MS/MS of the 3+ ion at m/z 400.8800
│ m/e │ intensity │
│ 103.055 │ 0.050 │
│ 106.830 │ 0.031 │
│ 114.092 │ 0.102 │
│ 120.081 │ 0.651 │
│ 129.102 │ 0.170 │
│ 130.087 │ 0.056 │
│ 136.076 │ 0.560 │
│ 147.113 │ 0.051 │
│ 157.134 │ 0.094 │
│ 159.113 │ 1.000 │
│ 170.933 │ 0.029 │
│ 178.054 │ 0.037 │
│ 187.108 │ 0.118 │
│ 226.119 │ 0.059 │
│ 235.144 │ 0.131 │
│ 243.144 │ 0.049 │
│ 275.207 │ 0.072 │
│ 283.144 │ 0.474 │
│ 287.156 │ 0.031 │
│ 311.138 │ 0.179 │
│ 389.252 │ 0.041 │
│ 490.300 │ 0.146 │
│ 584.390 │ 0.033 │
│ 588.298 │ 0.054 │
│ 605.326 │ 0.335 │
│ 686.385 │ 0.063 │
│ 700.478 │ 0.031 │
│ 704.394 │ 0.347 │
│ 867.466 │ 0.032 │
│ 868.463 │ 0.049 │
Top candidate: SVFYVN[Deamidated]TNKK
Conf.: 98%
Other contenders: none
Mods: deamidation on N6 | Explained intensity: 87% | Backbone bonds with an ion: 8 of 9 | Residues the ladder does not order: S1-V2
Fragment assignments:
mz,ion
159.113,a2
120.081,Imm-F
136.076,Imm-Y
283.144,int. FY-CO
704.394,y6
605.326,y5
311.138,int. FY
129.102,y1-H2O
490.300,y4
187.108,b2
275.207,y2
686.385,y6-H2O
130.087,y1-NH3
588.298,y5-NH3
147.113,y1
243.144,int. NK
389.252,y3
867.466,y7

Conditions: The proteins had been digested by trypsin. Measured on Q Exactive (HCD).